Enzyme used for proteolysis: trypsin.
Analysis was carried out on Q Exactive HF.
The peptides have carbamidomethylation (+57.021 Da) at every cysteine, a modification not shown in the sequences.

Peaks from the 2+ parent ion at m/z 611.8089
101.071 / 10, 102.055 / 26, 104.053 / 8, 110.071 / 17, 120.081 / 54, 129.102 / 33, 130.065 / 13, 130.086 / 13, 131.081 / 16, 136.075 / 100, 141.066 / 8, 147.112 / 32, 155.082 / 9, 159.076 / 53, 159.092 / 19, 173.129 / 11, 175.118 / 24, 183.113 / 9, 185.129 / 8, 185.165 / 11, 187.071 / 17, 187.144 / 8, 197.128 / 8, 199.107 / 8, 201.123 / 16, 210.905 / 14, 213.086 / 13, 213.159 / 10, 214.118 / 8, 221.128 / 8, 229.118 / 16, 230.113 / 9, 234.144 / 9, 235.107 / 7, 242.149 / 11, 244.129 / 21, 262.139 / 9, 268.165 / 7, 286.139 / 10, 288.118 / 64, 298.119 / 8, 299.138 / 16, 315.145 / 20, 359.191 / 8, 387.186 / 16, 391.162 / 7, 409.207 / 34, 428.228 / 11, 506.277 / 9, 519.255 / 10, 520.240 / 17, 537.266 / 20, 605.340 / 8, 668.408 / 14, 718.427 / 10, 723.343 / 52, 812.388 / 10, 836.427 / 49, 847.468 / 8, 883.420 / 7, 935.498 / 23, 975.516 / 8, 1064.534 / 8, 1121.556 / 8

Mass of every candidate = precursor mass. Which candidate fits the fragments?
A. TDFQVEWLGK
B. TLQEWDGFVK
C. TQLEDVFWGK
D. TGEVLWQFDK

Answer: D
Count the b and y ions that match: 2 for A, 2 for B, 3 for C and 12 for D.

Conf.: firm, 99%
Fragment assignments:
288.12  b3
120.08  Imm-F
159.08  b2
723.34  y5
836.43  y6
409.21  y3
129.10  y1-H2O
147.11  y1
102.06  Imm-E
935.50  y7
244.13  y2-H2O
315.15  internal WQ
537.27  y4
159.09  Imm-W
520.24  y4-NH3
187.07  internal GE
201.12  internal EV-CO
387.19  b4
131.08  a2
229.12  internal EV
130.09  y1-NH3
185.17  internal VL-CO
428.23  internal LWQ
101.07  Imm-Q
519.26  y4-H2O
213.16  internal VL
286.14  internal GEV
262.14  y2
141.07  b2-H2O
359.19  a4
1121.56  y9
1064.53  y8
391.16  internal QFD